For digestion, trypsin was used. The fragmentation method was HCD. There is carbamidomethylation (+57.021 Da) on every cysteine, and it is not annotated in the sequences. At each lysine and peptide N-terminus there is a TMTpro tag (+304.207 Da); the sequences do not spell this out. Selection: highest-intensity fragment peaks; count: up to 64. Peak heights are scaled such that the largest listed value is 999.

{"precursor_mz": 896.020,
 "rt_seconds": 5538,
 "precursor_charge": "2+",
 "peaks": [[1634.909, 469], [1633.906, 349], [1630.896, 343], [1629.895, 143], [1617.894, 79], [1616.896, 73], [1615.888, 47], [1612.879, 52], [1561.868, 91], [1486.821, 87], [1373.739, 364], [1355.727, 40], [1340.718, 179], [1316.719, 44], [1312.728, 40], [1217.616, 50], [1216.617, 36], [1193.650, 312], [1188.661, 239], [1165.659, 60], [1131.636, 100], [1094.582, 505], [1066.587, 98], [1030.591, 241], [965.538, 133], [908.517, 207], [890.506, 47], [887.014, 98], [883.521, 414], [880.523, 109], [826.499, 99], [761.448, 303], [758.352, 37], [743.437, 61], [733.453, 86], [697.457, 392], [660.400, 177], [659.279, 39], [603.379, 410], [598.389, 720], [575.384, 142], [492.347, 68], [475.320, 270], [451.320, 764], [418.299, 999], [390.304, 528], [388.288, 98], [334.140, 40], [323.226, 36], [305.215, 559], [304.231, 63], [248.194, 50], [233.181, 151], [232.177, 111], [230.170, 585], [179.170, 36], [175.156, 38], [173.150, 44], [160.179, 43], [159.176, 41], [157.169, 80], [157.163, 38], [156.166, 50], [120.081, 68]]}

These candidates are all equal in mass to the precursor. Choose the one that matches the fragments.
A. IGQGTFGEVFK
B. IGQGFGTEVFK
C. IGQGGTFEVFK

The answer is A. The number of matched b and y ions is 20 for A, 16 for B and 16 for C.

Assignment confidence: 0.99
Annotation:
451.320 y1
598.389 y2
697.457 y3
826.499 y4
883.521 y5
1030.591 y6
1131.636 y7
1188.661 y8
1316.719 y9
1373.739 y10
418.299 b1
475.320 b2
603.379 b3
660.400 b4
761.448 b5
908.517 b6
965.538 b7
1094.582 b8
1193.650 b9
1340.718 b10
1355.727 y10-H2O
743.437 b5-H2O
890.506 b6-H2O
390.304 a1
575.384 a3
733.453 a5
880.523 a6
1066.587 a8
1165.659 a9
1312.728 a10
887.014 p-H2O++
334.140 internal FGE
120.081 imm(F)
305.215 intact tag